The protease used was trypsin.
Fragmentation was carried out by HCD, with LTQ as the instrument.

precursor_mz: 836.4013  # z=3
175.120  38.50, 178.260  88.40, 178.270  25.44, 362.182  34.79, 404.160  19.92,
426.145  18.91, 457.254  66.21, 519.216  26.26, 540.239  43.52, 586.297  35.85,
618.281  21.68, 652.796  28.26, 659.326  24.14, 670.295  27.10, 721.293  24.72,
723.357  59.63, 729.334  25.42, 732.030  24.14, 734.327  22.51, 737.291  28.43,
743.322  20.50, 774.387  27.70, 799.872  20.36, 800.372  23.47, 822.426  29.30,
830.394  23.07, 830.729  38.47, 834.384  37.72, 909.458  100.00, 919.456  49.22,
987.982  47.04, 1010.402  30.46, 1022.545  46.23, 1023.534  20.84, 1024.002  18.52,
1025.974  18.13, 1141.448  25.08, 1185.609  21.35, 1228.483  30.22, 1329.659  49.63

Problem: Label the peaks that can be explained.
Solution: y(1) 175.12, y(4) 457.25, y(5) 586.30, y(6) 723.36, y(6) 2+ 362.18, y(7) 822.43, y(8) 909.46, y(9) 1022.55, y(10) 1185.61, y(12) 1329.66, y(18) 2+ 919.46, y(19) 2+ 987.98, b(7) 670.30, b(12) 2+ 540.24, b(14) 2+ 618.28, b(17) 2+ 799.87, b(21) 2+ 1025.97, b(15)-H2O 2+ 652.80, b(16)-H2O 2+ 734.33, b(18)-H2O 2+ 834.38, prec-H2O 3+ 830.39, prec-NH3 3+ 830.73, b(17) 2+ M+1 800.37

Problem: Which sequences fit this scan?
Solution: AGADFAHGTGHGVGSYLSVHEGPQR
Match probability: 99%

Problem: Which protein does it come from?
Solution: Probable aminopeptidase P protein (RHE_CH02827, Q2K6E1), residues 492 to 516.

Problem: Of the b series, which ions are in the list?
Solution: b7, b12, b14, b17 and b21.

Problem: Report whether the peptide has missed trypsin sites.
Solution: Zero.

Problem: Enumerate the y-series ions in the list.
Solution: y1, y4, y5, y6, y7, y8, y9, y10, y12, y18 and y19.